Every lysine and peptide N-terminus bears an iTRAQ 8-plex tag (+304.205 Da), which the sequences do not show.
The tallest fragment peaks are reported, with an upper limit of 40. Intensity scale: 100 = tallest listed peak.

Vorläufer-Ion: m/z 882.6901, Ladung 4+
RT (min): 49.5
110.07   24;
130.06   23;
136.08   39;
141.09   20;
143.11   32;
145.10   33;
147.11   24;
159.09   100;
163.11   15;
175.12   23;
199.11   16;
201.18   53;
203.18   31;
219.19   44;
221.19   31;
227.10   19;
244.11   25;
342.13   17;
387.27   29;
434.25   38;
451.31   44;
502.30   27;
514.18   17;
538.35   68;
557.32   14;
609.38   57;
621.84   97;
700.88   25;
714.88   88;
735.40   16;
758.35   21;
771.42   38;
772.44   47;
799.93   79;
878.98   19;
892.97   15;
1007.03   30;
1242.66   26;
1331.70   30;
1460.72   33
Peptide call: QRPEQGLEWIGWIDPEN(deam)GDTEYASK
Assignment confidence: favoured, 80%
Runners-up: anything else, outside chance, 20%
Neutral mass: 3526.731 Da
Fragment ions: Y immonium (136.08) | W immonium (159.09) | int(PE-CO) (199.11) | int(PE) (227.10) | int(GW) (244.11) | int(DPE) (342.13) | y1+ (451.31) | int(PEN(deam)GD) (514.18) | y2+ (538.35) | b7++ (557.32) | y3+ (609.38) | b8++ (621.84) | b9++ (714.88) | y11++ (758.35) | b10++ (771.42) | y4+ (772.44) | b11++ (799.93) | b12++ (892.97) | b14++ (1007.03) | b8+ (1242.66)

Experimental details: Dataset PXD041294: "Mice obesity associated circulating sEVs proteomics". Conditions of this sample: organism: Mus musculus; strain: C57BL/6; material: circulating small extracellular vesicles from blood; extract: ultracentrifugation-purified small extracellular vesicles, tryptic peptides; diet: control diet and high fat diet samples mixed (iTRAQ). Digest: trypsin. Measured on Q Exactive.